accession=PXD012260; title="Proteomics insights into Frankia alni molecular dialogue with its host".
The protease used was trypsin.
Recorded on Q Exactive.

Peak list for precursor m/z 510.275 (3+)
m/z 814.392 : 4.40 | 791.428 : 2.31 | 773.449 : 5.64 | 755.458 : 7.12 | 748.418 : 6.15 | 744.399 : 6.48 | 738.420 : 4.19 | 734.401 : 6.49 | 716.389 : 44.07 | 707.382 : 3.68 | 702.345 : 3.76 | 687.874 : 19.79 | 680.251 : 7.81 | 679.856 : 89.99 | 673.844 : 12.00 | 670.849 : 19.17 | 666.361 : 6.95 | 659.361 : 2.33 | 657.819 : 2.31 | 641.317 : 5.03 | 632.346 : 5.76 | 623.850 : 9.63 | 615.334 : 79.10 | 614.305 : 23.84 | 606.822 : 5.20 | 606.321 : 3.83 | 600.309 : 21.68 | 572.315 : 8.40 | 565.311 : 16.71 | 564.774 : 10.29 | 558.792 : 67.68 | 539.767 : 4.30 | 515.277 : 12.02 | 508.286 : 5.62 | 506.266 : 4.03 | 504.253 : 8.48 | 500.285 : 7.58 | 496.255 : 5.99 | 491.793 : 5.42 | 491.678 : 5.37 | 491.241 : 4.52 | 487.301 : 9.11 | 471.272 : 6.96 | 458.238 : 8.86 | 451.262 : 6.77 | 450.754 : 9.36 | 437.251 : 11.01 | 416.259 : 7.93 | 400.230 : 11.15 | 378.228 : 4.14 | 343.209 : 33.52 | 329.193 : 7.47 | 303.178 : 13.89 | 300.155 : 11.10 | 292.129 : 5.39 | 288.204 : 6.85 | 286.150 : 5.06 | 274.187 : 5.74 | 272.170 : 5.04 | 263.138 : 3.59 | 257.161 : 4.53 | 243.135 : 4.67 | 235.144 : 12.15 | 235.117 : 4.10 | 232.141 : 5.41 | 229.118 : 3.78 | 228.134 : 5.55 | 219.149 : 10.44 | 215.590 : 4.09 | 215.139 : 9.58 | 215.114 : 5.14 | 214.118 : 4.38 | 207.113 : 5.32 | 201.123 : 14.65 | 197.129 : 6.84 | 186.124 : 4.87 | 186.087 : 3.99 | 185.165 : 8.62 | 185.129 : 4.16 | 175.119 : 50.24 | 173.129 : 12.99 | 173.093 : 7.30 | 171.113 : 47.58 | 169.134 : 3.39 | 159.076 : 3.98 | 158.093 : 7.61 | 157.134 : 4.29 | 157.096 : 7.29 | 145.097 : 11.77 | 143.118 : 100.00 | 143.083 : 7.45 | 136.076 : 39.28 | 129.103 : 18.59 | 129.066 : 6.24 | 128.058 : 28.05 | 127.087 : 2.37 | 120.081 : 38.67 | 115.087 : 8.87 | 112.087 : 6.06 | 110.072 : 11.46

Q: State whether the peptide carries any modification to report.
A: No, there is none to report.

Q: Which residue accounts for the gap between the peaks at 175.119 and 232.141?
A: Taking the difference yields 57.022, in agreement with glycine (G), residue mass 57.021.

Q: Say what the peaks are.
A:
- 175.119: y1
- 232.141: y2
- 303.178: y3
- 416.259: y4
- 487.301: y5
- 744.399: y7
- 450.754: y8²⁺
- 515.277: y9²⁺
- 558.792: y10²⁺
- 615.334: y11²⁺
- 679.856: y12²⁺
- 171.113: b2
- 300.155: b3
- 158.093: y1-NH3
- 215.114: y2-NH3
- 286.150: y3-NH3
- 506.266: y9-H2O²⁺
- 606.822: y11-NH3²⁺
- 670.849: y12-H2O²⁺
- 143.118: a2
- 129.066: internal AG
- 157.134: internal AI-CO
- 173.129: internal LS-CO
- 185.129: internal AI
- 201.123: internal LS
- 215.139: internal LE-CO
- 243.135: internal LE
- 112.087: imm. R-NH3

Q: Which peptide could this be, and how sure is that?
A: GLELSEREQAIAGR, 99%